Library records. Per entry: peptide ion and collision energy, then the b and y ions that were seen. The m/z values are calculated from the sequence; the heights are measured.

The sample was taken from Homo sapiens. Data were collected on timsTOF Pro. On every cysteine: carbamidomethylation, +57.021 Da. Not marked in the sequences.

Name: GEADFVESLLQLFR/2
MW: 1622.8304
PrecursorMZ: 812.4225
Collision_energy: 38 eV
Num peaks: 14
322.187 42 y2
373.135 62 b4
435.271 52 y3
520.204 43 b5
563.330 63 y4
619.272 94 b6
676.414 48 y5
789.498 32 y6
835.347 32 b8
876.530 100 y7
1005.573 32 y8
1104.641 49 y9
1251.710 61 y10
1366.737 59 y11

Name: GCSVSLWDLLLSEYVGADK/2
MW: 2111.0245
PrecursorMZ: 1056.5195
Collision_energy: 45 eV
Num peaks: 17
390.198 43 y4
489.267 32 y5
491.192 47 b5
604.276 60 b6
652.330 76 y6
781.373 54 y7
790.355 44 b7
868.405 73 y8
981.489 86 y9
1018.466 100 b9
1094.573 76 y10
1131.550 33 b10
1207.657 31 y11
1244.634 60 b11
1322.684 35 y12
1460.709 42 b13
1508.763 42 y13

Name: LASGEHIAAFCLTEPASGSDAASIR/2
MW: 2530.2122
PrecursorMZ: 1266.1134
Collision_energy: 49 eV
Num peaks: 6
375.235 76 y3
595.283 100 b6
708.367 93 b7
997.510 74 b10
1261.602 55 y13
1534.717 60 y15

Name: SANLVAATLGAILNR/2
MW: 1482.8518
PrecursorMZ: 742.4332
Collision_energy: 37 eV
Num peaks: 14
273.119 32 b3
386.203 94 b4
485.272 43 b5
515.330 28 y4
556.309 26 b6
643.389 21 y6
728.394 43 b8
756.473 52 y7
841.478 34 b9
857.520 100 y8
928.557 50 y9
999.595 99 y10
1082.620 22 b12
1098.663 10 y11

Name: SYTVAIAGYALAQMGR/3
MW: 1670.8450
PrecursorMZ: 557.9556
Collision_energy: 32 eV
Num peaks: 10
352.150 76 b3
363.181 58 y3
491.239 69 y4
562.277 80 y5
675.361 63 y6
706.377 46 b7
746.398 42 y7
909.461 100 y8
966.483 48 y9
1037.520 67 y10

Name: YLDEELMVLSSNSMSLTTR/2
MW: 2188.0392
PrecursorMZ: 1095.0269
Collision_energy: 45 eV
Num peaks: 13
490.298 62 y4
521.224 60 b4
577.330 100 y5
763.351 52 b6
894.391 79 b7
909.446 46 y8
993.460 82 b8
996.478 78 y9
1083.510 68 y10
1106.544 80 b9
1193.576 29 b10
1196.594 70 y11
1295.662 96 y12

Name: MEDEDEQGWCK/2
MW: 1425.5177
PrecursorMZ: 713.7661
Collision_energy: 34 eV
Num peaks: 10
376.117 78 b3
493.223 64 y3
550.244 62 y4
678.303 65 y5
749.229 11 b6
807.345 52 y6
922.372 96 y7
1051.415 28 y8
1166.442 100 y9
1295.484 26 y10

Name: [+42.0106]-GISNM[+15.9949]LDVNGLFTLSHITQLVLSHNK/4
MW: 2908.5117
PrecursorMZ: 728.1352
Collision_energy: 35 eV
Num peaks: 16
243.127 100 y4^2
349.203 53 y6^2
485.247 32 y4
576.840 64 y10^2
598.331 66 y5
688.886 69 y12^2
697.399 44 y6
745.428 34 y13^2
795.952 88 y14^2
810.483 57 y7
869.486 53 y15^2
938.542 62 y8
954.539 35 y17^2
1039.589 40 y9
1050.525 45 b19^2
1152.674 33 y10

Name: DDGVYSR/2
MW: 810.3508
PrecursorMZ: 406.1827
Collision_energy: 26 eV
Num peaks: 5
288.083 23 b3
425.214 39 y3
524.283 46 y4
581.304 100 y5
696.331 28 y6

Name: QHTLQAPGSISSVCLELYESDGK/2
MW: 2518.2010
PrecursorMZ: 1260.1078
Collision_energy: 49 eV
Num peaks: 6
608.315 43 b5
679.352 100 b6
811.383 55 y7
1033.542 31 b10
1053.510 76 y9
1207.607 43 b12

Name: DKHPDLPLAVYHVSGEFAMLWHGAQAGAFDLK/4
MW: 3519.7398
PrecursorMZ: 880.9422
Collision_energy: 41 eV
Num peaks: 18
375.224 67 y3
381.188 37 b3
557.786 100 y11^2
593.268 52 b5
693.862 47 b12^2
706.352 95 b6
743.396 76 b13^2
808.406 40 y15^2
879.944 85 b16^2
881.940 69 y16^2
977.505 55 y10
988.997 56 b18^2
1114.564 48 y11
1136.552 50 y21^2
1204.099 55 b21^2
1249.658 14 b11
1300.643 91 y12
1413.727 6 y13